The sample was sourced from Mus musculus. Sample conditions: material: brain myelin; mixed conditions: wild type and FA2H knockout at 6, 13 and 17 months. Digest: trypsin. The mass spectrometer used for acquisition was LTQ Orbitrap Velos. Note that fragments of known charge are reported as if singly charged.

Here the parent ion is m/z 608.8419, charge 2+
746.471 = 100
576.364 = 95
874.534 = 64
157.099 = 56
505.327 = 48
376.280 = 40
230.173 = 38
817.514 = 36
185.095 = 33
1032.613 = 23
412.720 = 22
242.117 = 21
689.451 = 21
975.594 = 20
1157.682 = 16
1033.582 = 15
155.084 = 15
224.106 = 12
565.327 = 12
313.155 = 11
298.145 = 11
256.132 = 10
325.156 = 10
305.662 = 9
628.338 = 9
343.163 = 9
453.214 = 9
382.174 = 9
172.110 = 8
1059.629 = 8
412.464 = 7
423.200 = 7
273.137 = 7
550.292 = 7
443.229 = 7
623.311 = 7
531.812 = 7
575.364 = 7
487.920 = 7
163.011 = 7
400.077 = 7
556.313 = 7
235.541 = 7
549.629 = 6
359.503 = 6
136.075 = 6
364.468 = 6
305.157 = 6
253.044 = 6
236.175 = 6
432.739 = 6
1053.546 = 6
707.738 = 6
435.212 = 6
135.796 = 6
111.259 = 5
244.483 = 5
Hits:
#1 SPGTGAGLAEK(tmt)	0.99
Explained intensity: 72%
Bond coverage: 10 of 10
Organism: Mus musculus
Measured neutral mass: 1215.669 Da
Stretches of unproven order: none
Matched peaks: 155.084: int PG, 157.099: a(2), 185.095: b(2), 224.106: b(3)-H2O, 230.173: whole tag, 242.117: b(3), 256.132: int PGT, 313.155: int PGTG, 325.156: b(4)-H2O, 343.163: b(4), 376.280: y(1), 382.174: b(5)-H2O, 453.214: b(6)-H2O, 505.327: y(2), 565.327: y(10)(2+), 576.364: y(3), 689.451: y(4), 746.471: y(5), 817.514: y(6), 874.534: y(7), 975.594: y(8), 1032.613: y(9)